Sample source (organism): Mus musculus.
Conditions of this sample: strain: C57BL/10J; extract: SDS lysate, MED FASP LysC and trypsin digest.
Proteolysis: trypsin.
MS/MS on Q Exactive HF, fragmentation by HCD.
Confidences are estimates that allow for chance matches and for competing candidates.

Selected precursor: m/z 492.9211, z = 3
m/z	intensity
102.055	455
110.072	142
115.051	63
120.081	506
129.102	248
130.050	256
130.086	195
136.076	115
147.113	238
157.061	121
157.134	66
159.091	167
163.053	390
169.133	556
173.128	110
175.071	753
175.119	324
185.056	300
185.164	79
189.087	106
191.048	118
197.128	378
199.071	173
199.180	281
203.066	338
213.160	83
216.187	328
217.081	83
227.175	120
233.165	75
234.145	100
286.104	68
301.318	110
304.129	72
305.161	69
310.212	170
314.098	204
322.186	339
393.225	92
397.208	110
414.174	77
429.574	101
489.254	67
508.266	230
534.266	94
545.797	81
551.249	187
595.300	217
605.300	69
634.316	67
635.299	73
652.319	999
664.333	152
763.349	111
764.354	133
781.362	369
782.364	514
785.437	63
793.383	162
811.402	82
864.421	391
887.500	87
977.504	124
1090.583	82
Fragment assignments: y1 (147.11) | y2 (234.15) | y3 (397.21) | y4 (534.27) | y5 (605.30) | y7 (793.38) | y8 (864.42) | y9 (977.50) | y9^2+ (489.25) | y10 (1090.58) | y10^2+ (545.80) | y12^3+ (429.57) | b2 (191.05) | y1-H2O (129.10) | y1-NH3 (130.09) | a2 (163.05) | Imm-H (110.07) | Imm-Y (136.08)
Best candidate: SCPVLIASTAHYSK 0.99
Elemental formula: C65H105N17O20S
Monoisotopic mass: 1475.7442 Da
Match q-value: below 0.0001
Species: Mus musculus
Neutral mass: 1475.741 Da
Order not fixed by the main ion series: S1-C2, P3-V4, S8-T9
Likely interfering peptide: DSEGSWFR [z=2] - y1 (175.12) | b2 (203.07) | y2 (322.19) | y3 (508.27) | y4 (595.30) | y5 (652.32) | y6 (781.36)